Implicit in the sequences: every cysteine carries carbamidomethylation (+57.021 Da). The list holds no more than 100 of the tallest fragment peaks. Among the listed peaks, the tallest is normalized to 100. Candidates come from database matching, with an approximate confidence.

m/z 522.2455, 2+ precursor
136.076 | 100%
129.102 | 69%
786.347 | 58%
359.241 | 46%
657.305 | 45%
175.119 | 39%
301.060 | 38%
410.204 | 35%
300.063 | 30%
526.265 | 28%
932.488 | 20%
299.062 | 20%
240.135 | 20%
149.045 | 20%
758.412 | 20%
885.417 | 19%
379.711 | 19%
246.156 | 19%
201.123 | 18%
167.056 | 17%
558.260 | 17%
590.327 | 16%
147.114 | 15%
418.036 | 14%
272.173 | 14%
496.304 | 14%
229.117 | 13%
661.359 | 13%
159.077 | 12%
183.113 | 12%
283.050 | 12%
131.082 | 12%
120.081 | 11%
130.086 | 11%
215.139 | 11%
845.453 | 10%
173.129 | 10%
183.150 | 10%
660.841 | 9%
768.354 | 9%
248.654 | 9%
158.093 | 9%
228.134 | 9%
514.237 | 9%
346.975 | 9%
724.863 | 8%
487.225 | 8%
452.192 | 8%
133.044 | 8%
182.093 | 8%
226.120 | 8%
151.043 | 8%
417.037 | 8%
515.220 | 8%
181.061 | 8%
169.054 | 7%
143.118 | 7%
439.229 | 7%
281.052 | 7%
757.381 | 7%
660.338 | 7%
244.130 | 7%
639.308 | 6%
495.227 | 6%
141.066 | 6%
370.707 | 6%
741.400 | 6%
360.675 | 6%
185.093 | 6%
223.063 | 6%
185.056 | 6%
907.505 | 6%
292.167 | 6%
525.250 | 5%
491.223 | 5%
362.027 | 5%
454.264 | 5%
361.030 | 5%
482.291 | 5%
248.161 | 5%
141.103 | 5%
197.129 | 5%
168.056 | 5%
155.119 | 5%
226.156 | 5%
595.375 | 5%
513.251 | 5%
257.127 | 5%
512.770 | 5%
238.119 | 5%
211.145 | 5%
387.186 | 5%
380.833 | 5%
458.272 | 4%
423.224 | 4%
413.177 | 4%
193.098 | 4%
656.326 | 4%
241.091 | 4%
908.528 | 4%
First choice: GTVEMSTYR (prob. 99%)
Modified residues: none | Molecular formula: C43H70N12O16S | Monoisotopic mass: 1042.4753 Da | Share of listed intensity explained: 28% | Bond coverage: 6 of 8 | Measured neutral mass: 1042.476 Da | Order not shown by the fragments: G1-T2, T7-Y8
Assignments: Y immonium at 136.076, y6 at 786.347, y5 at 657.305, y1 at 175.119, y4 at 526.265, b3-H2O at 240.135, y7 at 885.417, b2 at 159.077, a2 at 131.082, y1-NH3 at 158.093, y3 at 439.229, b2-H2O at 141.066, b4 at 387.186

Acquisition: Species of origin: Dicentrarchus labrax. Experimental condition: material: blood serum. The digesting enzyme was trypsin. MS used: Orbitrap Exploris 480.